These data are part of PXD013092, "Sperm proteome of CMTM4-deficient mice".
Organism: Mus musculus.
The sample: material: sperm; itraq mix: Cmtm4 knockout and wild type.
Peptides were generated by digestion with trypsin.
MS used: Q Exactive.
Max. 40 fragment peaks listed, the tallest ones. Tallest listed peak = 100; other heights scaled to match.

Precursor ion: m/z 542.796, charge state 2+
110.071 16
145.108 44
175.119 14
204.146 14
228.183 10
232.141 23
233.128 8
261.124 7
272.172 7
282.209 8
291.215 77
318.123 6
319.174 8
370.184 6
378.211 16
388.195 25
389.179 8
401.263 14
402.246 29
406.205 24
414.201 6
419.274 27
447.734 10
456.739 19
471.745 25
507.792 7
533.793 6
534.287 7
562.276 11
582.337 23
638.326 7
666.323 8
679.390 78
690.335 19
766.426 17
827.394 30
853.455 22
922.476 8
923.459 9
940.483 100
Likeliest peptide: [iTRAQ4plex]-SSSPYQK[iTRAQ4plex]
Confidence in the match: 99%
PTMs: an iTRAQ 4-plex tag on the N-terminus and an iTRAQ 4-plex tag on K7
Monoisotopic mass: 1083.5804 Da
Cleavages seen: 6 of 6
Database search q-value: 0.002
Order not fixed by the main ion series: none
Ion assignments:
- 291.215: y1 +K[iTRAQ4plex]
- 419.274: y2 +Q
- 582.337: y3 +Y
- 679.390: y4 +P
- 766.426: y5 +S
- 853.455: y6 +S
- 232.141: b1 +[iTRAQ4plex]-S
- 319.174: b2 +S
- 406.205: b3 +S
- 666.323: b5 +PY
- 401.263: y2-H2O
- 402.246: y2-NH3
- 388.195: b3-H2O
- 204.146: a1
- 378.211: a3
- 638.326: a5
- 533.793: precursor-H2O++
- 534.287: precursor-NH3++
- 233.128: int. PY-CO
- 261.124: int. PY
- 145.108: intact tag